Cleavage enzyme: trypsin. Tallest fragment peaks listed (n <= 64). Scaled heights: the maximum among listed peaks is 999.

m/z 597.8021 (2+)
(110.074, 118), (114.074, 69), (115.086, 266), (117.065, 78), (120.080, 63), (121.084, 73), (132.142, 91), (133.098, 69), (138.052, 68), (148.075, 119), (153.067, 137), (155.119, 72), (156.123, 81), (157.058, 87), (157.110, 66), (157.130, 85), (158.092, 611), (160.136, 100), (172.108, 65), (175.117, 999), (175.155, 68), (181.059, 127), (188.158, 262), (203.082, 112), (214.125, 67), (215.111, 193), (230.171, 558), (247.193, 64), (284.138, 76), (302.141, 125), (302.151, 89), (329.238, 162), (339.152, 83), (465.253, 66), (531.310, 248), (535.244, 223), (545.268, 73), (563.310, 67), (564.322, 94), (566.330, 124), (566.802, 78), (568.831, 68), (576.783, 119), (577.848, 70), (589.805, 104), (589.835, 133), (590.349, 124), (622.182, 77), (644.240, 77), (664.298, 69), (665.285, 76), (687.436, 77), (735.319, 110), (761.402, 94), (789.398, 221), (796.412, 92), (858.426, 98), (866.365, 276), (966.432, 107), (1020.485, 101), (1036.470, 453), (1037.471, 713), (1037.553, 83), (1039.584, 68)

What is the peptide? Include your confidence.
1. [TMT6plex]-VMAEESSGR (confident, 99%)

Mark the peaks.
158.09 (y(1)-NH3), 175.12 (y(1)), 215.11 (y(2)-NH3), 230.17 (whole tag), 329.24 (b(1)), 531.31 (b(3)), 535.24 (y(5)), 735.32 (y(7)), 761.40 (a(5)), 789.40 (b(5)), 858.43 (b(6)-H2O), 866.37 (y(8)), 1020.49 (b(8))

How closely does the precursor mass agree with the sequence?
Calculated m/z: 597.8029; error: -1.4 ppm.